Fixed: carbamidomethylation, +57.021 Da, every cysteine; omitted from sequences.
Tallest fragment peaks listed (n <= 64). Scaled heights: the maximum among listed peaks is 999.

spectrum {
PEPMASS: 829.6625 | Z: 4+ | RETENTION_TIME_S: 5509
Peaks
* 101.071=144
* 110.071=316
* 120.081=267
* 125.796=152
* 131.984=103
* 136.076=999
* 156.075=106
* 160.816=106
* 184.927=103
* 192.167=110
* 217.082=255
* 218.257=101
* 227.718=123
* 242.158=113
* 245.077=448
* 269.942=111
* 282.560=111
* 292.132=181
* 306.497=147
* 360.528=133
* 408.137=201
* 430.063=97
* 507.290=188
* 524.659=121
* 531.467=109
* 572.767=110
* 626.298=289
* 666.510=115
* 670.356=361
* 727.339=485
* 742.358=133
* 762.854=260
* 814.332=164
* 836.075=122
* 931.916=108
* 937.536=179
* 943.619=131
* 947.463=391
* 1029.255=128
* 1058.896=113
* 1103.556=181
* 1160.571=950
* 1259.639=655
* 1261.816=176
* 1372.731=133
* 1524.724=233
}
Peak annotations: 507.290 (y4) | 670.356 (y5 +Y) | 947.463 (y7 +NY) | 1103.556 (y9 +GV) | 1160.571 (y10 +G) | 1259.639 (y11 +V) | 1372.731 (y12 +I) | 245.077 (b2 +DE) | 408.137 (b3 +Y) | 814.332 (b6 +YSR) | 626.298 (b10(2+)) | 727.339 (b12(2+) +MA) | 1524.724 (b13 +A) | 762.854 (b13(2+)) | 217.082 (a2) | 101.071 (immonium Q) | 120.081 (immonium F) | 136.076 (immonium Y)
Peptide matches:
1. DEYYSRPLQVMAAYQQIVGGVNYYFNVK, probable, 90%
Mods: none
Mass error: +4.2 ppm
Bonds covered: 13 of 27
Protein: Cystatin-D (CST5, P28325)
Residues: 62-89
Organism: Homo sapiens
Order not fixed by the main ion series: D1-E2, Y4-R6, P7-V10, M11-A12, Y14-Q16, G20-V21, N22-Y23, F25-K28

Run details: Taxonomy: Homo sapiens. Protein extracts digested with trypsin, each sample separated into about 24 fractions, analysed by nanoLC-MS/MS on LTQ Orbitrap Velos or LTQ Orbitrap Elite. The peptides come from proteins digested with trypsin. Acquired with HCD fragmentation.